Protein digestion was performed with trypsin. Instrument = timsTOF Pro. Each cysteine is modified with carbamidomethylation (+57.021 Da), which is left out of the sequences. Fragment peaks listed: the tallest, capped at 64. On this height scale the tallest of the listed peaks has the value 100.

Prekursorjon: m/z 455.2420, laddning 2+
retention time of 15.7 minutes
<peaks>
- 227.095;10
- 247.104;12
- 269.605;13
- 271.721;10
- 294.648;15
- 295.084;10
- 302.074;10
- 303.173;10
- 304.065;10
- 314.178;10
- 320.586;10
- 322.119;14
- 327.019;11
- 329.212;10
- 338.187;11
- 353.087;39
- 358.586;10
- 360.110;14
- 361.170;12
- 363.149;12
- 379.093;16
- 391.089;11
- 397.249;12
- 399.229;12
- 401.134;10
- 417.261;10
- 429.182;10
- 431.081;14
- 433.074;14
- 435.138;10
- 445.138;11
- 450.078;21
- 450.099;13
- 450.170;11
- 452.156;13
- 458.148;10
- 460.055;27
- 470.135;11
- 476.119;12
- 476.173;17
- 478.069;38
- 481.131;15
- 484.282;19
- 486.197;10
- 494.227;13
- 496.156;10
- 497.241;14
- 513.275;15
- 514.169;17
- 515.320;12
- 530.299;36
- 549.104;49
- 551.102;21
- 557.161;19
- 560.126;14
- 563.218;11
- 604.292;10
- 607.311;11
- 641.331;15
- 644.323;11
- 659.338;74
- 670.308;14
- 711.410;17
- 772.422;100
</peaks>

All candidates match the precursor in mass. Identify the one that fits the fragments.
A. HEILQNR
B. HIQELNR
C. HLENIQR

C
How many b and y ions match? 2 for A, 2 for B and 6 for C.

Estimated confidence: 98%
Annotation: 303.173 (y2) | 399.229 (y3-NH3) | 494.227 (b4) | 513.275 (y4-NH3) | 530.299 (y4) | 607.311 (b5) | 641.331 (y5-H2O) | 659.338 (y5) | 772.422 (y6)